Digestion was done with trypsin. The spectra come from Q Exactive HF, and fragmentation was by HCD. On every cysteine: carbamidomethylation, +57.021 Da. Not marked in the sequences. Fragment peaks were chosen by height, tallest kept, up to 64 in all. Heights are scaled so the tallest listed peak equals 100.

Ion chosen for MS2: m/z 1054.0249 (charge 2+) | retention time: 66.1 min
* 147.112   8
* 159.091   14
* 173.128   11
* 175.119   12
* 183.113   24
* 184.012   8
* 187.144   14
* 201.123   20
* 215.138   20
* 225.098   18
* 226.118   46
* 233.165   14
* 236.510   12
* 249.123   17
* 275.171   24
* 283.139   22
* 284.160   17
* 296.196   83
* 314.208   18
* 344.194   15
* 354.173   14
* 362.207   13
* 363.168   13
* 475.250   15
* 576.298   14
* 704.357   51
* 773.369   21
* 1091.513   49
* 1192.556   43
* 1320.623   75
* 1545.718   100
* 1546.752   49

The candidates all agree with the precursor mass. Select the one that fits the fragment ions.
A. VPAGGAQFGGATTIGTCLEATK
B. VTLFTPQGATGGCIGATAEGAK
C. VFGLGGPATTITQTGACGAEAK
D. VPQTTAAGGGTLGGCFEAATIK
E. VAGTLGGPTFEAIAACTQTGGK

Chosen: B (VTLFTPQGATGGCIGATAEGAK). A count of matched b and y ions gives 2 for A, 12 for B, 2 for C, 1 for D and 2 for E.

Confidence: 0.99
Identified fragments:
ion	m/z
y(1) +K	147.112
y(3) +GA	275.171
y(5) +AE	475.250
y(6) +T	576.298
y(8) +GA	704.357
y(12)	1091.513
y(13) +T	1192.556
y(15) +GA	1320.623
y(17) +PQ	1545.718
y(17)²⁺	773.369
b(2) +VT	201.123
b(3) +L	314.208
b(2)-H2O	183.113
b(3)-H2O	296.196
a(2)	173.128
internal TL-CO	187.144
internal TL	215.138
internal PQ	226.118
internal FT	249.123
internal PQG	283.139
internal TLF-H2O	344.194
internal PQGA	354.173
internal TLF	362.207